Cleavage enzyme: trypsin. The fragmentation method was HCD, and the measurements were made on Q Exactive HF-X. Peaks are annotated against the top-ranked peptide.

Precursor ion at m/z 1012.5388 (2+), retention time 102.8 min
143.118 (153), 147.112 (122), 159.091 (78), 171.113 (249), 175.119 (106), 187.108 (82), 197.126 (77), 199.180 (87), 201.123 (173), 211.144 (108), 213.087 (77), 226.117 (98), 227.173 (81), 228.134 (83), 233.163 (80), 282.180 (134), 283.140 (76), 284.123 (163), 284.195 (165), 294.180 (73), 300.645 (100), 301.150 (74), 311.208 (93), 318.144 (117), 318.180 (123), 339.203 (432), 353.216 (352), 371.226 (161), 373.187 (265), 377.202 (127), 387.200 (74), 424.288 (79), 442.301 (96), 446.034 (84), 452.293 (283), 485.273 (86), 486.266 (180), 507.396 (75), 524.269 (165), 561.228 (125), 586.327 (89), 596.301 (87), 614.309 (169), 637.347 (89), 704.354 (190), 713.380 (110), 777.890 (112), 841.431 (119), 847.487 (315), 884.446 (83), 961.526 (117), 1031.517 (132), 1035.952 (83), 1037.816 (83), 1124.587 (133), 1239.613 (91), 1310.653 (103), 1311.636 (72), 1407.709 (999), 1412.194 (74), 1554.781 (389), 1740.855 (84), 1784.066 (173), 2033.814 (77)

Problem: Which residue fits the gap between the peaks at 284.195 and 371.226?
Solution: Observed difference: 87.031. Matching residue: serine (S). Residue mass: 87.032.

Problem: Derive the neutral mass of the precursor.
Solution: 2023.063 Da, from (m/z − 1.00728) × 2.

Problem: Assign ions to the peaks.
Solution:
- 143.118: a2
- 147.112: y1
- 171.113: b2
- 187.108: int SV
- 199.180: int LL-CO
- 201.123: int LS
- 211.144: int PL
- 227.173: int LL
- 284.123: int PAD
- 284.195: b3
- 353.216: b4-H2O
- 371.226: b4
- 377.202: y3
- 524.269: y4
- 561.228: int PADYN
- 637.347: y5
- 704.354: y12++
- 777.890: y13++
- 847.487: y7
- 961.526: y8
- 1124.587: y9
- 1239.613: y10
- 1310.653: y11
- 1407.709: y12
- 1554.781: y13
- 1740.855: y15

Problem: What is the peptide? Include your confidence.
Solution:
#1 GLLSVFPADYNPLLFTEK [99%]